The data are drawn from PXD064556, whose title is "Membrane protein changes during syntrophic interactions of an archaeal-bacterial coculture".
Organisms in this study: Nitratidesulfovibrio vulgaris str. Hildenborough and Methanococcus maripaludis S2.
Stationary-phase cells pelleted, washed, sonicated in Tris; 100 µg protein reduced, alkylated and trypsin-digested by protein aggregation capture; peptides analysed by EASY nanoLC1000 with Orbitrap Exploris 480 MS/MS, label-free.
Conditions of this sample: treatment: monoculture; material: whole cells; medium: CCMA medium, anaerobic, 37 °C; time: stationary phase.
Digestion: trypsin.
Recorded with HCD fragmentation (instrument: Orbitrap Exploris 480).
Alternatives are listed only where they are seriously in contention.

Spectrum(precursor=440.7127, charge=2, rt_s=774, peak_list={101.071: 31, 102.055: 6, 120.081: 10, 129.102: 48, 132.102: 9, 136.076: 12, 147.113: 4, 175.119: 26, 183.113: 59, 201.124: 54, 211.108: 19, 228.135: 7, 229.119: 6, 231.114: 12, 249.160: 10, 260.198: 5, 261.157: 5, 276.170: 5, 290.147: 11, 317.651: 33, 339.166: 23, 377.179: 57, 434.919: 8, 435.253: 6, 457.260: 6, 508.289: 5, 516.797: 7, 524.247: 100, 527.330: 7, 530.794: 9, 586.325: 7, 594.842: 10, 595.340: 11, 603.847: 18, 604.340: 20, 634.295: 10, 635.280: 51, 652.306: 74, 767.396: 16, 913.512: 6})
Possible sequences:
  EVQFSDR: 0.99
PTMs: none
Formula: C37H57N11O14
Matched intensity: 63%
Bond coverage: 5 of 6
Residues the ladder does not order: E1-V2
Peak labels: 101.07: imm(Q); 102.06: a1+; 120.08: imm(F); 175.12: y1+; 201.12: a2+; 211.11: b2-H2O+; 228.14: VQ internal; 229.12: b2+; 290.15: y2+; 317.65: y5-H2O++; 339.17: b3-H2O+; 377.18: y3+; 524.25: y4+; 634.30: y5-H2O+; 635.28: y5-NH3+; 652.31: y5+